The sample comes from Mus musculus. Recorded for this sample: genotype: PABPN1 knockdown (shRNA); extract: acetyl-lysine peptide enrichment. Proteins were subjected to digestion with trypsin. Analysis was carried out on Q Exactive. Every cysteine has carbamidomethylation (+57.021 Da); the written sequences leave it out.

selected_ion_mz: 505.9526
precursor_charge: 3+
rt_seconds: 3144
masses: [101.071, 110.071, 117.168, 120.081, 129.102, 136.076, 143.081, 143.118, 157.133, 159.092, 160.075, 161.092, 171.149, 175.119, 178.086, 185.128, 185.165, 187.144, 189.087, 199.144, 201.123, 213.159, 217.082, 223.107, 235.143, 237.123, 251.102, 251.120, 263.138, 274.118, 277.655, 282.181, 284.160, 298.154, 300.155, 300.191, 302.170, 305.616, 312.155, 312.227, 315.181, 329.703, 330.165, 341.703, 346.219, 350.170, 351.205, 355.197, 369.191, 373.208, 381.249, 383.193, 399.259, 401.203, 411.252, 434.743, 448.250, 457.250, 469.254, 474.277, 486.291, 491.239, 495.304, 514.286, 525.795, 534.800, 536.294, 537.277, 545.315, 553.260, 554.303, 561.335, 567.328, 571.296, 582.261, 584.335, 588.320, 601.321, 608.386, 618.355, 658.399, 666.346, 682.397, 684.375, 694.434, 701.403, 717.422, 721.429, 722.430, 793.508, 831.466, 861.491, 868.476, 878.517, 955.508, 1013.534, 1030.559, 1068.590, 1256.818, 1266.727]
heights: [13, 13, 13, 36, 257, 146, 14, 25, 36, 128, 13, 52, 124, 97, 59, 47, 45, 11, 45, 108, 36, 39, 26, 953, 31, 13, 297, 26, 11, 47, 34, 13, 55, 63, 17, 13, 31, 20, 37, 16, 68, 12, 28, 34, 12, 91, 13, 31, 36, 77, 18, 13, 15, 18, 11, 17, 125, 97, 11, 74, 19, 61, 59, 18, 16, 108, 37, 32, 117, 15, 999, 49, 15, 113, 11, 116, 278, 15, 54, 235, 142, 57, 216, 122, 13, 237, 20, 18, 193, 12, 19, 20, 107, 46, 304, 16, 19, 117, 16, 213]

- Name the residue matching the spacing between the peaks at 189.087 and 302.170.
  The distance between the peaks is 113.083, which fits the residue mass of leucine or isoleucine (L/I), 113.084.

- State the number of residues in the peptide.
  13 residues long.

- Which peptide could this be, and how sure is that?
  TSIAIDTIINQK[Carbamyl]R
Certainty: probable
Other contenders: none in contention

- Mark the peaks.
  y1+ 175.119, y2+ 346.219, y3+ 474.277, y4+ 588.320, y5+ 701.403, y5++ 351.205, y8+ 1030.559, b2+ 189.087, b3+ 302.170, b4+ 373.208, b5+ 486.291, b6+ 601.321, y3-NH3+ 457.250, y4-NH3+ 571.296, y5-NH3+ 684.375, y8-NH3+ 1013.534, b3-H2O+ 284.160, b4-H2O+ 355.197, a2+ 161.092, Imm-Q 101.071

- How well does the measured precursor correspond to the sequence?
  Compared with the calculated m/z (505.9545), the error amounts to -3.7 ppm.